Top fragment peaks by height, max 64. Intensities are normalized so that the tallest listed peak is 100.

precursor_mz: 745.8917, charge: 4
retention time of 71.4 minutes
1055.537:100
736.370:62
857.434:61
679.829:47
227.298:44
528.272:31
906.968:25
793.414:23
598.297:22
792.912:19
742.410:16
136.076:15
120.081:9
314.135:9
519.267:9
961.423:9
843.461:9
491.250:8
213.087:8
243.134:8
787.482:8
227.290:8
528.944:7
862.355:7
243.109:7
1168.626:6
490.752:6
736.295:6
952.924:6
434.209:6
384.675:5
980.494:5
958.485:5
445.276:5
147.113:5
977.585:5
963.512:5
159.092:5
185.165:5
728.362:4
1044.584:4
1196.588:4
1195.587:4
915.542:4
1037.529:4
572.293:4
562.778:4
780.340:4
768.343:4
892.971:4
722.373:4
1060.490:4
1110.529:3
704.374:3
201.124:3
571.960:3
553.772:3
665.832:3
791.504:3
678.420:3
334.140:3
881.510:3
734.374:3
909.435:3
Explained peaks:
y1 +K: 147.113
y5: 445.276
y8 +PAE: 742.410
y9 +T: 843.461
y10 +D: 958.485
y11 +P: 1055.537
y11^2+: 528.272
y12 +I: 1168.626
b6: 768.343
b6^2+: 384.675
b7^2+ +V: 434.209
b8 +I: 980.494
b8^2+: 490.752
b10^2+ +SG: 562.778
b11 +A: 1195.587
b11^2+: 598.297
b12^2+ +Y: 679.829
b13^2+ +I: 736.370
b13^3+: 491.250
b14^2+ +I: 792.912
b14^3+: 528.944
b15^2+ +E: 857.434
b15^3+: 571.960
b16^2+ +V: 906.968
b17^2+ +I: 963.512
y11-18: 1037.529
y11-18^2+: 519.267
b10-18^2+: 553.772
internal-IS: 201.124
internal-PD: 213.087
internal-IE: 243.134
internal-PDT: 314.135
imm F: 120.081
imm Y: 136.076
b15^3+ M+1: 572.293
b14^2+ M+1: 793.414
b11 M+1: 1196.588
Sequence: HRDFPDVISGAYIIEVIPDTPAEAGGLK
Estimated confidence: 99%
Calculated mass: 2979.5342 Da; Error: +1.2 ppm; Matched intensity: 78%; Bond coverage: 16 of 27; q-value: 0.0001; From protein: Serine protease HTRA1 (HTRA1, Q92743); Protein positions: 402-429
Probable second peptide in the scan: ADFLEQPVLGFVR, 2+, precursor 745.91. Ions: b3 334.140, y7 787.482, y8 915.542, y9 1044.584

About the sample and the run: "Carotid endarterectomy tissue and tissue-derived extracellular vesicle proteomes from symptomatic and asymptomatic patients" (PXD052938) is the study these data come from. Sample organism: Homo sapiens. The sample was digested using trypsin. Spectra from Orbitrap Exploris 480, fragmentation method HCD.